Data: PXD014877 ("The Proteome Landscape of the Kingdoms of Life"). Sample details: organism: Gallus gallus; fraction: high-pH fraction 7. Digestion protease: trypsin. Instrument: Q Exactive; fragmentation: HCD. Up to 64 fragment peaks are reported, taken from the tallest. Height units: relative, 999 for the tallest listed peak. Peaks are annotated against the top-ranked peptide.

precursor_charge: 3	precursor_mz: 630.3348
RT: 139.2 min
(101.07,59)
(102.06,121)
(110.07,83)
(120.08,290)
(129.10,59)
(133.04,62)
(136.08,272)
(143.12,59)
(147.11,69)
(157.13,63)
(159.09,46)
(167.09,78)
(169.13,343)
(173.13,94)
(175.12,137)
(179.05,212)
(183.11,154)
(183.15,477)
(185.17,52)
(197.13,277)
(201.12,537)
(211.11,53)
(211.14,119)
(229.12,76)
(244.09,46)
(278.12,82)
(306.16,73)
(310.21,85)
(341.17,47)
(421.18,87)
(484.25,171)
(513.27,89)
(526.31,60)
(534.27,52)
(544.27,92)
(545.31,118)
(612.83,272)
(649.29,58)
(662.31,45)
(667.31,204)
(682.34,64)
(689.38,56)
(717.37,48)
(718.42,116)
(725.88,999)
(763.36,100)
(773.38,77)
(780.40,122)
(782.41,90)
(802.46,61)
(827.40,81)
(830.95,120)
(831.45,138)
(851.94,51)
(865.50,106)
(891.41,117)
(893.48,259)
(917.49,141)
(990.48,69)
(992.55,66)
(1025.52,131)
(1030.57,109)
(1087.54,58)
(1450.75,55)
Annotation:
102.06	a1
110.07	imm H
136.08	imm Y
169.13	int(VP-CO)
175.12	y1
183.15	int(PI-CO)
197.13	int(VP)
201.12	a2
211.11	b2-H2O
211.14	int(PI)
229.12	b2
310.21	int(VPI)
421.18	int(PEH[Carbamidomethyl])
526.31	y4
544.27	b9^2
612.83	y9^2
649.29	int(PEH[Carbamidomethyl]ID)
682.34	b11^2
689.38	y5
717.37	y11-NH3^2
725.88	y11^2
782.41	y12^2
802.46	y6
830.95	y13^2
831.45	y13^2 iso1
917.49	y7
1030.57	y8
1087.54	b9
1450.75	y11
Top hit: EVPIPEH[Carbamidomethyl]IDIYHLTR
How sure: high, 90%
Modified residues: carbamidomethylation on H7
Error: -0.9 ppm
Backbone bonds with an ion: 10 of 14